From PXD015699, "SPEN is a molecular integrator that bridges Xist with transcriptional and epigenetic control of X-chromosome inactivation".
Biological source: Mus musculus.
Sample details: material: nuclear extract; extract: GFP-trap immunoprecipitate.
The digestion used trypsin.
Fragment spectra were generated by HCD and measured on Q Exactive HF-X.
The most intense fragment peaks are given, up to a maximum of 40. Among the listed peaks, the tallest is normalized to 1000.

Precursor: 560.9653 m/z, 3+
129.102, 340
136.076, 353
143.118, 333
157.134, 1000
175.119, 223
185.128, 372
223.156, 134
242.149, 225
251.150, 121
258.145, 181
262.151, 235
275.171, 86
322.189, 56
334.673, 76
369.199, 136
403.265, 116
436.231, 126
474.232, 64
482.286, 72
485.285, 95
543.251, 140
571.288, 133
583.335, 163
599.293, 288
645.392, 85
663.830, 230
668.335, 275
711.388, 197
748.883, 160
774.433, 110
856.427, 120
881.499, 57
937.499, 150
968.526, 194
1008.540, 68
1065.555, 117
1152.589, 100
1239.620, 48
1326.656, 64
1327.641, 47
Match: ALGLSSSGAYEELKQK
Confidence: 99%
Could also be: none in contention
PTMs: none
Chemical formula: C73H121N19O26
Monoisotopic mass: 1679.8730 Da
Cleavages seen: 12 of 15
From protein: Protein TASOR (Tasor, Q69ZR9)
Protein positions: 789-804
Neutral mass: 1679.874 Da
Residues whose order the peaks leave open: A1-L2, E12-L13, Q15-K16
Assignments:
129.102, 340 [y1-H2O]
136.076, 353 [imm. Y]
143.118, 333 [unknown]
157.134, 1000 [a2]
175.119, 223 [unknown]
185.128, 372 [b2]
223.156, 134 [unknown]
242.149, 225 [b3]
251.150, 121 [unknown]
258.145, 181 [y2-NH3]
262.151, 235 [unknown]
275.171, 86 [y2]
322.189, 56 [unknown]
334.673, 76 [unknown]
369.199, 136 [unknown]
403.265, 116 [y3]
436.231, 126 [unknown]
474.232, 64 [unknown]
482.286, 72 [unknown]
485.285, 95 [unknown]
543.251, 140 [unknown]
571.288, 133 [unknown]
583.335, 163 [unknown]
599.293, 288 [unknown]
645.392, 85 [y5]
663.830, 230 [y12^2+]
668.335, 275 [unknown]
711.388, 197 [unknown]
748.883, 160 [y14^2+]
774.433, 110 [y6]
856.427, 120 [unknown]
881.499, 57 [unknown]
937.499, 150 [y7]
968.526, 194 [unknown]
1008.540, 68 [y8]
1065.555, 117 [y9]
1152.589, 100 [y10]
1239.620, 48 [y11]
1326.656, 64 [y12]
1327.641, 47 [unknown]
Likely co-fragmented peptide: HIANYISGIQTIGHR, 3+, precursor 560.64. Ions: y1 175.119, b2 251.150, b3 322.189, y3 369.199, b4 436.231, y4 482.286, y5 583.335, b5 599.293, y6 711.388, b8 856.427, y8 881.499, y9 968.526